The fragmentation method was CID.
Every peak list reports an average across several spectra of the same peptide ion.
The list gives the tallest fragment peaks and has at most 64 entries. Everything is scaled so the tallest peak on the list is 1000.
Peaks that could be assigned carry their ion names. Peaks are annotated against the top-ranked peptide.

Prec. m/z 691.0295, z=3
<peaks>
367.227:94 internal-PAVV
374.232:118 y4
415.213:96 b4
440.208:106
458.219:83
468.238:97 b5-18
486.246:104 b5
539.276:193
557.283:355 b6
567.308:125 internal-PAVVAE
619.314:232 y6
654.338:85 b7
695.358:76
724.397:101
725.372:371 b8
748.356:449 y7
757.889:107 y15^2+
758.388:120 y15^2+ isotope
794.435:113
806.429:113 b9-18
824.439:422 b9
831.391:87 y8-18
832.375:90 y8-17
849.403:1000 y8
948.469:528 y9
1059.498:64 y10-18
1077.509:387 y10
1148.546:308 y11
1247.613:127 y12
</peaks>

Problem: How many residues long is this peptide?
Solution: 21 residues.

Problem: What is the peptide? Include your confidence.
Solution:
1) TVVDAAPAVVAEVTENMLGGK - 99%

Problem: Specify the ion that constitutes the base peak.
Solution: At m/z 849.403 the ion is y8, which denotes the last 8 residues (TENMLGGK), charge 1+.

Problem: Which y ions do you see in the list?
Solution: y4, y6, y7, y8, y9, y10, y11, y12 and y15.

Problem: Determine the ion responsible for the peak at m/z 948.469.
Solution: That peak, m/z 948.469, is y9: the last 9 residues (VTENMLGGK), charge 1+.